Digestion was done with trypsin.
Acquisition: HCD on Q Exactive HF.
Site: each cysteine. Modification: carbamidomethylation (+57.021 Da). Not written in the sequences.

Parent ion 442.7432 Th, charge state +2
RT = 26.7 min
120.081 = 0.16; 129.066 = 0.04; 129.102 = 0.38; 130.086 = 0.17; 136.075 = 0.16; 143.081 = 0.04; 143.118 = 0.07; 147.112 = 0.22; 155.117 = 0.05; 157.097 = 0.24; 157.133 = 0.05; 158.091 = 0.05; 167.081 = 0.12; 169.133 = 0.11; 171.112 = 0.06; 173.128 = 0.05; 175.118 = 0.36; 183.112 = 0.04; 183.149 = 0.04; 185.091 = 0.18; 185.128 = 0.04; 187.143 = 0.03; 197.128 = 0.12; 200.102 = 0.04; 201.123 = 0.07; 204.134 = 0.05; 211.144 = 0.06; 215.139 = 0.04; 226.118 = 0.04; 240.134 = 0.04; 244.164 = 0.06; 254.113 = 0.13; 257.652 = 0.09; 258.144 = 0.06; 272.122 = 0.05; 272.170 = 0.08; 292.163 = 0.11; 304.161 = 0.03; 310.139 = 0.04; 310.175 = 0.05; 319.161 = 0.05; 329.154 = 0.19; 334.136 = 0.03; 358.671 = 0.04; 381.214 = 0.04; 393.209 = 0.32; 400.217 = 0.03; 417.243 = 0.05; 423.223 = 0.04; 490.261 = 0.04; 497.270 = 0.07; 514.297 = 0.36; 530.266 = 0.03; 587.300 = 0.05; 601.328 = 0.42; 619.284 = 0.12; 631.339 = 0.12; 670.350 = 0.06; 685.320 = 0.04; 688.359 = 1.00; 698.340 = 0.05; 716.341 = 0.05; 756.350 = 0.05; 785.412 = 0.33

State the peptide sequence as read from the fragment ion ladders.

Neutral mass 883.472 Da (precursor m/z 442.7432, 2+).

y-ion series, C-terminus onward, starting at 19.018 (water plus a proton):
y1 175.118: +156.100 = R
y2 304.161: +129.043 = E
y3 417.243: +113.082 = L/I
y4 514.297: +97.054 = P
y5 601.328: +87.031 = S
y6 688.359: +87.031 = S
y7 785.412: +97.053 = P
Delta (MH+ - last y): 99.07 = V

Matched to VPSSPLER, 883.476 Da calc. The masses do not tell L from I, so that choice is not read from the ladders.

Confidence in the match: firm, 99%
Fragment ions: 157.10 [int(PS-CO)], 158.09 [y1-NH3], 167.08 [int(PS-H2O)], 169.13 [a2], 175.12 [y1], 183.15 [int(PL-CO)], 185.09 [int(PS)], 197.13 [b2], 211.14 [int(PL)], 254.11 [int(PSS-H2O)], 257.65 [y4^2], 272.12 [int(PSS)], 292.16 [y5-H2O^2], 304.16 [y2], 393.21 [y7^2], 400.22 [y3-NH3], 417.24 [y3], 497.27 [y4-NH3], 514.30 [y4], 601.33 [y5], 670.35 [y6-H2O], 688.36 [y6], 785.41 [y7]